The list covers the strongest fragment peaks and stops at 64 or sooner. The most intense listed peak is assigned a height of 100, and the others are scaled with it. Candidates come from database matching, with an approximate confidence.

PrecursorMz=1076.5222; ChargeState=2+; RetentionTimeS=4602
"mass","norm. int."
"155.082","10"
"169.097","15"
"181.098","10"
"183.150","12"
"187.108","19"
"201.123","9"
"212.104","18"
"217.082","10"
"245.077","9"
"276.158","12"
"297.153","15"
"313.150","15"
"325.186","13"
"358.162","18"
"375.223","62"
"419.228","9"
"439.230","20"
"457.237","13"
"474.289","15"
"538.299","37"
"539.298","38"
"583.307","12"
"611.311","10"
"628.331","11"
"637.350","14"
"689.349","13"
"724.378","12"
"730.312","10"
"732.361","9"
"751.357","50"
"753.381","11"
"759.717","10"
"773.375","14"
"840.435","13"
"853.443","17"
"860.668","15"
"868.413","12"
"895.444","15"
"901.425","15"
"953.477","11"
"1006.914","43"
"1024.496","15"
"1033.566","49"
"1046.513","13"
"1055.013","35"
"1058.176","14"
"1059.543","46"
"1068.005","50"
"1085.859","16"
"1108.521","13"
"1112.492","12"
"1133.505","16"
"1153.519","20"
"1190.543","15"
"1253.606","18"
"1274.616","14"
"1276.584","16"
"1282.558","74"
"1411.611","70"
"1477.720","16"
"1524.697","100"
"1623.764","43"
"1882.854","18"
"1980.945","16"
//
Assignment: [+43.0058]-KVEEVLEEEEEEYVVEK
Chance of being right: 90%
PTMs: carbamylation on the N-terminus
Calculated mass: 2151.0107 Da
Bond coverage: 12 of 16
Protein match: Chromobox protein homolog 1 (CBX1, P83916)
Residues the ladder does not order: V2-E4, E16-K17
Interpreted peaks: {"276.158": "y2", "375.223": "y3", "474.289": "y4", "637.350": "y5", "895.444": "y7", "1024.496": "y8", "1153.519": "y9", "1282.558": "y10", "1411.611": "y11", "1524.697": "y12", "1623.764": "y13", "1980.945": "y16", "628.331": "b5", "611.311": "b5-NH3", "724.378": "b6-NH3", "853.443": "b7-NH3", "1068.005": "p-NH3++", "358.162": "internal-VEE"}

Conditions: The sample was sourced from Homo sapiens. Experimental condition: strain: U2OS; treatment: hydroxyurea; time: 24 h; extract: His10-SUMO-2 conjugate purification (denaturing). Cleaved with trypsin. Tandem mass spectra were obtained by HCD.